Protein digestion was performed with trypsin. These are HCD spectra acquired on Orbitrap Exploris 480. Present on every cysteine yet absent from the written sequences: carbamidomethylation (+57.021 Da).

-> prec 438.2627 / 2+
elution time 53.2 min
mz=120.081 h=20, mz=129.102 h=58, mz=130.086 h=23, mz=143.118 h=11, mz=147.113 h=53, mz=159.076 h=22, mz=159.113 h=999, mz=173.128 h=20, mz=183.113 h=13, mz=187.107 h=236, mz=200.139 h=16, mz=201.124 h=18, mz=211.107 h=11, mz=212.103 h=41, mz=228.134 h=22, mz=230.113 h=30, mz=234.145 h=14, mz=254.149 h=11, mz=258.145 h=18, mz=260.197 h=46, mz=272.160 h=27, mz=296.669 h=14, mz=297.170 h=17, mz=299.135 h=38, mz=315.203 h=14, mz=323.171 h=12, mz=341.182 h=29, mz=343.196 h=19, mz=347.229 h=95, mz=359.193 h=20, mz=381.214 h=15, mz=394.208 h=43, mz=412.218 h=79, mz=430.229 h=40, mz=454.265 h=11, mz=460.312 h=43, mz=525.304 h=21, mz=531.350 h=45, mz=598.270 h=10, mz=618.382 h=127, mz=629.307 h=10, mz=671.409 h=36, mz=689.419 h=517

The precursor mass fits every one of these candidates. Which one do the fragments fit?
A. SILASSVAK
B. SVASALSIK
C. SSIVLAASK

Answer: B
In terms of matched b and y ions, the counts are 2 for A, 9 for B and 2 for C.

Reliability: confident, 99%
Labelled peaks:
147.113 → y1
260.197 → y2
347.229 → y3
460.312 → y4
531.350 → y5
618.382 → y6
689.419 → y7
187.107 → b2
258.145 → b3
129.102 → y1-H2O
130.086 → y1-NH3
671.409 → y7-H2O
159.113 → a2
159.076 → internal AS
173.128 → internal LS-CO
183.113 → internal LS-H2O
201.124 → internal LS
212.103 → internal ASA-H2O
230.113 → internal ASA
254.149 → internal SAL-H2O
272.160 → internal SAL
343.196 → internal ASAL
359.193 → internal SALS